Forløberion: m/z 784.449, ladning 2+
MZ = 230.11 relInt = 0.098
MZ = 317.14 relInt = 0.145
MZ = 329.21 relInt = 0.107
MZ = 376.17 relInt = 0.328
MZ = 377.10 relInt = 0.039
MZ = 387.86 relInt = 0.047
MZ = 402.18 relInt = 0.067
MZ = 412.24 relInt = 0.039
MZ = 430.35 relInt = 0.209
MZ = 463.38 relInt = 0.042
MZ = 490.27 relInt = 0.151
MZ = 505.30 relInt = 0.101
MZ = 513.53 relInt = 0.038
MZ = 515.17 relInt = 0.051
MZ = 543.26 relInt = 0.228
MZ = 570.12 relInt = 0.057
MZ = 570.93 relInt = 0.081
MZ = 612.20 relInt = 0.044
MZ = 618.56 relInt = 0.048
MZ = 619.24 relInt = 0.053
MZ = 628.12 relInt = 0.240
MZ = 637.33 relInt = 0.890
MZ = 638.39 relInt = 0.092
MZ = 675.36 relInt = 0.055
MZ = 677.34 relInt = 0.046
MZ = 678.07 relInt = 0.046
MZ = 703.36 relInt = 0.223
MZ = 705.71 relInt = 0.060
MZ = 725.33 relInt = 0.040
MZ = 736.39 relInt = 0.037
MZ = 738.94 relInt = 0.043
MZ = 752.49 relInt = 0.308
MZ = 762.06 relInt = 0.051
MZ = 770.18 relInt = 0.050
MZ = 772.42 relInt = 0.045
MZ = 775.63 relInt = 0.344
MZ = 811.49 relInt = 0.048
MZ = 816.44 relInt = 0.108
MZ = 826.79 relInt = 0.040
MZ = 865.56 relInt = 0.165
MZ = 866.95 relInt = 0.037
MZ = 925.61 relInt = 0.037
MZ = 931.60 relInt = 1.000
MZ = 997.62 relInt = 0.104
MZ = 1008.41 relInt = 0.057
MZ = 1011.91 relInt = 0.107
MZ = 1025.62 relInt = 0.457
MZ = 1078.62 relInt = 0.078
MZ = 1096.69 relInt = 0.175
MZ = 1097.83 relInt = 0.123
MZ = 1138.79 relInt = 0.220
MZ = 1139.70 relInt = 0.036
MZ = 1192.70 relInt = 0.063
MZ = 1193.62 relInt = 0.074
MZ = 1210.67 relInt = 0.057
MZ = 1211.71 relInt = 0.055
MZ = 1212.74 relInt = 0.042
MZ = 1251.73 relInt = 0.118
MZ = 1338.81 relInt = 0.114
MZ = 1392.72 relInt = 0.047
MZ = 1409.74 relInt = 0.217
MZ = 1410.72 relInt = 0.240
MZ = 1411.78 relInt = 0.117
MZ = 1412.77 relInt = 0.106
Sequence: [TMT6plex]-SLLC[Carbamidomethyl]IDFNK[TMT6plex]
Posterior probability: 99%
Modifications: a TMT 6/10/11-plex tag on the N-terminus, carbamidomethylation on C4 and a TMT 6/10/11-plex tag on K9 | Molecular formula: C65[13C]8H120N14[15N]2O19S | Calculated monoisotopic mass: 1566.8845 Da | Explained intensity: 64% | Cleavages seen: 8 of 8 | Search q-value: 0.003 | Source protein: Thimet oligopeptidase (THOP1, P52888) | Species: Homo sapiens | Measured neutral mass: 1566.883 Da | Cleavage: one end was not made by the enzyme | Residues the ladder does not order: none
Ion assignments: 376.17 y1; 490.27 y2; 637.33 y3; 752.49 y4; 865.56 y5; 1025.62 y6; 513.53 y6++; 1138.79 y7; 1251.73 y8; 317.14 b1; 430.35 b2; 543.26 b3; 703.36 b4; 816.44 b5; 931.60 b6; 1078.62 b7; 1192.70 b8; 619.24 y3-H2O; 1008.41 y6-NH3; 412.24 b2-H2O; 402.18 a2; 675.36 a4; 775.63 parent-H2O++; 377.10 y1 13C; 638.39 y3 13C; 1139.70 y7 13C

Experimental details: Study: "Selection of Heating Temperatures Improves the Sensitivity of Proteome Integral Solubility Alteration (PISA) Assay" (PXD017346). The sample material stems from Homo sapiens. Experimental condition: material: cell line lysate. The proteins underwent trypsin digestion. Instrument: Orbitrap Fusion (fragmentation by CID). Fragment m/z values are accurate only to about 0.5.